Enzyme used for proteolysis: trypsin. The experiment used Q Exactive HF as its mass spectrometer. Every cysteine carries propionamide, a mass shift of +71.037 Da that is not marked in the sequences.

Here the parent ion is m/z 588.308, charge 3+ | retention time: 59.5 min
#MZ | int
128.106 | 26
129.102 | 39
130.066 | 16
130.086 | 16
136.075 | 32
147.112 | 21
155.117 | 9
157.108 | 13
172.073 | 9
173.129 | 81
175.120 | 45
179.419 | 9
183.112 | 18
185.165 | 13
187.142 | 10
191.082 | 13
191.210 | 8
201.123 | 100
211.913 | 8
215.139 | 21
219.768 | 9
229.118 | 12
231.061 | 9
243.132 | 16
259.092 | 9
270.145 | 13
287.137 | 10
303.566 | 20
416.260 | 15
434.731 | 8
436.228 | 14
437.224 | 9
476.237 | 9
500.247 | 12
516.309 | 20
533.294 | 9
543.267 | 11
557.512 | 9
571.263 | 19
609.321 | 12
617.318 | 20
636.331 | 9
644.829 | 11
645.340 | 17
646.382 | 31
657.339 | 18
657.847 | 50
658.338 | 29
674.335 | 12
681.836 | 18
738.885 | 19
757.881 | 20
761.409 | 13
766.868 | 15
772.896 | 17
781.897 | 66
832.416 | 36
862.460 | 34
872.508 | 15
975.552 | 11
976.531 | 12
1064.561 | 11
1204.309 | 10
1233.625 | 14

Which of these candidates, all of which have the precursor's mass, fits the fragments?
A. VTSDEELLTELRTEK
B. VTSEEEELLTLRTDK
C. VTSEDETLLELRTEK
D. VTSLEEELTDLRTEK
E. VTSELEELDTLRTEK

D fits best. b and y ions with a match: 6 for A, 4 for B, 6 for C, 12 for D and 10 for E.

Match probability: 99%
Fragment assignments: y1-H2O 129.102; y2-NH3 2+ 130.066; y1-NH3 130.086; y1 147.112; a2 173.129; b2-H2O 183.112; int LT-CO 187.142; b2 201.123; int LT 215.139; int DL 229.118; int LE 243.132; int EE 259.092; b3-H2O 270.145; y4 533.294; y10 2+ 617.318; y5 646.382; y11 2+ 681.836; y6 761.409; y13-H2O 2+ 772.896; y13 2+ 781.897; y14 2+ 832.416; y7 862.460; y8 975.552; y10 1233.625